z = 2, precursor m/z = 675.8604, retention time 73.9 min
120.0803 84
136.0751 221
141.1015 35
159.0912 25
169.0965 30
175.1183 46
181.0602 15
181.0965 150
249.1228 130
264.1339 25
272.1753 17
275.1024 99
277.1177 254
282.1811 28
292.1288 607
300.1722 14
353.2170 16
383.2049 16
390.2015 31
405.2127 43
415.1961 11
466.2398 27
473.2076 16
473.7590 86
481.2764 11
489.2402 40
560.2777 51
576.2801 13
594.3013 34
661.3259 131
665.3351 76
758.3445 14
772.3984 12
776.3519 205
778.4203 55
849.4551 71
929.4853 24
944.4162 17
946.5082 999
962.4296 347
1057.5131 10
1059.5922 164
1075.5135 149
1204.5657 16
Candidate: YQIPALAQAGYR
Posterior probability: 99%
Modified residues: none
Elemental formula: C62H95N17O17
Precursor mass error: -2.2 ppm
Cleavages seen: 8 of 11
Source protein: Bifunctional epoxide hydrolase 2 (EPHX2, P34913)
Taxon: Homo sapiens
Measured neutral mass: 1349.706 Da
Residues the ladder does not order: Y1-Q2, A9-Y11
Peak annotations: 136.0751 -> imm(Y), 141.1015 -> internal-PA-28, 169.0965 -> internal-PA, 175.1183 -> y1, 264.1339 -> a2, 275.1024 -> b2-17, 282.1811 -> internal-IPA, 292.1288 -> b2, 353.2170 -> internal-PALA, 405.2127 -> b3, 466.2398 -> y4, 473.7590 -> y9^2+, 481.2764 -> internal-PALAQ, 594.3013 -> y5, 665.3351 -> y6, 778.4203 -> y7, 849.4551 -> y8, 929.4853 -> y9-17, 946.5082 -> y9, 1059.5922 -> y10
Apparently also in the isolation window: FEIWDTAGQER, charge 2, m/z 676.32; its peaks: 277.1177 -> b2, 390.2015 -> b3, 489.2402 -> y4, 560.2777 -> y5, 576.2801 -> b4, 661.3259 -> y6, 776.3519 -> y7, 962.4296 -> y8, 1075.5135 -> y9

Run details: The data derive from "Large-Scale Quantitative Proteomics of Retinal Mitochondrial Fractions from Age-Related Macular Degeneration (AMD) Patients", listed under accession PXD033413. Sample origin: Homo sapiens. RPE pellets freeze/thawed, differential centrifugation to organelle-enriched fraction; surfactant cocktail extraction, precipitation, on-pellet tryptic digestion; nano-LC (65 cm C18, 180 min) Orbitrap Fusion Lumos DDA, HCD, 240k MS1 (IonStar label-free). Recorded for this sample: material: retinal pigment epithelium, organelle-enriched fraction; clinical group: no AMD (Minnesota Grading System stage 1). Proteins were cut into peptides with trypsin. Data were collected on Orbitrap Fusion Lumos.